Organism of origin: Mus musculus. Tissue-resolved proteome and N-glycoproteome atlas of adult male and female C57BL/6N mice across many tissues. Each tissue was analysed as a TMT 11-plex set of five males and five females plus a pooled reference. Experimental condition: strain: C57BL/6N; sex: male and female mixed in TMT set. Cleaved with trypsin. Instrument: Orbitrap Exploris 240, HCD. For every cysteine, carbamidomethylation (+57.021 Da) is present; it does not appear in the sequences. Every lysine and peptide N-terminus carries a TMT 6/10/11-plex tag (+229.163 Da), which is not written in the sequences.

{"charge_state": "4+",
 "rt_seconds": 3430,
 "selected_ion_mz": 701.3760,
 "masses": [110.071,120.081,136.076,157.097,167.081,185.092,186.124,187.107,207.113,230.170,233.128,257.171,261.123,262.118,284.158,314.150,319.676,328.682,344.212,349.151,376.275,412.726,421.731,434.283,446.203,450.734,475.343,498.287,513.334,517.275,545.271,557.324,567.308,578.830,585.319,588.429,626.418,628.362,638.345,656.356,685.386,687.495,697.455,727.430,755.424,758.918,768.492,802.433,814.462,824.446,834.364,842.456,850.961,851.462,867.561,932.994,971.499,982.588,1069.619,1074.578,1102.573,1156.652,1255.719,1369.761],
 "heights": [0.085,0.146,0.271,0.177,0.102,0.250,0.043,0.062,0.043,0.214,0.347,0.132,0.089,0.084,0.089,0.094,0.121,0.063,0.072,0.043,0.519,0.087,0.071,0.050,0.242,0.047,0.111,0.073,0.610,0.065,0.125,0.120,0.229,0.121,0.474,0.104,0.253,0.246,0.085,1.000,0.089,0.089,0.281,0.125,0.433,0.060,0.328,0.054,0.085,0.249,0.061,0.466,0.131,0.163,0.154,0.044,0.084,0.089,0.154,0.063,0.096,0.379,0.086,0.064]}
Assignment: GGPGSAVSPYPSFNVSSDVAALHK [0.99]
Mods: only the fixed ones; Precursor mass error: -0.2 ppm; Matched intensity: 90%; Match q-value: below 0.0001; Measured neutral mass: 2801.475 Da
Identified fragments:
Imm-H: 110.071
Imm-F: 120.081
Imm-Y: 136.076
internal SP-CO: 157.097
internal SP-H2O: 167.081
internal SP: 185.092
internal VS: 187.107
intact tag: 230.170
internal PY-CO: 233.128
y2++: 257.171
internal PY: 261.123
internal FN: 262.118
internal VSP: 284.158
b2: 344.212
internal SFN: 349.151
y1: 376.275
y6++: 434.283
internal PSFN: 446.203
b4: 498.287
y2: 513.334
internal PSFNV: 545.271
a5: 557.324
b5-H2O: 567.308
y9++: 578.830
b5: 585.319
y3: 626.418
y10++: 628.362
b6-H2O: 638.345
b6: 656.356
y11++: 685.386
y4: 697.455
a7: 727.430
b7: 755.424
y12++: 758.918
y5: 768.492
y13++: 802.433
a8: 814.462
b8-H2O: 824.446
b8: 842.456
y14++: 850.961
y14++ iso1: 851.462
y6: 867.561
y7: 982.588
y8: 1069.619
a10: 1074.578
b10: 1102.573
y9: 1156.652
y10: 1255.719
y11: 1369.761